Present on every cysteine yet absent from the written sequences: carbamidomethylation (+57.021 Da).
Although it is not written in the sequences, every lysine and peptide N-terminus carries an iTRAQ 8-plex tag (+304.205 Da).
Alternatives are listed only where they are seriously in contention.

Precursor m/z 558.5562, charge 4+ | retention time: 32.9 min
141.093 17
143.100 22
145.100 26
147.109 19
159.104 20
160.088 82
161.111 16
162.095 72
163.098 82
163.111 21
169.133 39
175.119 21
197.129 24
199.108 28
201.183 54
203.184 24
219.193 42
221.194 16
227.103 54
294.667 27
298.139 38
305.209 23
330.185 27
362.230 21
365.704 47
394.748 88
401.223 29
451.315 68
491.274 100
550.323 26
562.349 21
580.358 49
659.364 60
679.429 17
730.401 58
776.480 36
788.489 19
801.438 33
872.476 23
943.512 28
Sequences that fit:
* GEPAAAAAPEAGASPVEK: 0.99
Mods: only the fixed ones; Formula: C83[13C]14H159N25[15N]2O32; Calculated mass: 2230.2055 Da; Mass error: -4.4 ppm; Backbone bonds with an ion: 11 of 17; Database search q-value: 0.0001; Protein match: Myristoylated alanine-rich C-kinase substrate (MARCKS, P29966); Protein's organism: Homo sapiens; Neutral mass: 2230.196 Da; Order taken from the database: P3-A4, P9-S14
Ion assignments: 491.274: b2, 451.315: y1, 659.364: b4, 730.401: b5, 580.358: y2, 298.139: int EPA, 776.480: y4, 801.438: b6, 943.512: b8, 872.476: b7, 305.209: cleaved tag, 562.349: y2-H2O, 362.230: b1, 679.429: y3

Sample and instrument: Sample origin: Homo sapiens. The peptides result from digestion with trypsin. Run on Q Exactive.